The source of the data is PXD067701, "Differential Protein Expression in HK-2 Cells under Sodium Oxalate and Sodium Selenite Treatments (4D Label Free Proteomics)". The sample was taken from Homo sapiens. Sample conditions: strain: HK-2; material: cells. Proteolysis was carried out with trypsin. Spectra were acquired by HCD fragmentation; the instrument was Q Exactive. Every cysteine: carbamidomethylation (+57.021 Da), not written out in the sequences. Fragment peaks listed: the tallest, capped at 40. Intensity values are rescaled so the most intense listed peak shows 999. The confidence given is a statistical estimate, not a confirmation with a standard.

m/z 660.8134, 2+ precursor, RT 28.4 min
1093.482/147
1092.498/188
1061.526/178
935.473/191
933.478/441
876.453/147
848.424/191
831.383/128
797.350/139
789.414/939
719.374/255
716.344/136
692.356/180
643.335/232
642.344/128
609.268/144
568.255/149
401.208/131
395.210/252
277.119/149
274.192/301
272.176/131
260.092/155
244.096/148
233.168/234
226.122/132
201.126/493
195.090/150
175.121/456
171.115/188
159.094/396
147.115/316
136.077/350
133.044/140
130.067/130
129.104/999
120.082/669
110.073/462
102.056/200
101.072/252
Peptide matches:
  SGDQGSPPCFLR [99%]
Modifications: only the fixed ones
Chemical formula: C55H85N17O19S
Calculated monoisotopic mass: 1319.5928 Da
Explained intensity: 35%
Backbone bonds with an ion: 6 of 11
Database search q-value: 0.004
Organism: Homo sapiens
Termini: one end was not made by the enzyme
Order taken from the database: S1-D3, P8-L11
Identified fragments: 175.121 [y1], 692.356 [y5], 789.414 [y6], 395.210 [y6++], 876.453 [y7], 933.478 [y8], 1061.526 [y9], 260.092 [b3], 101.072 [imm Q], 120.082 [imm F], 133.044 [imm C(cam)]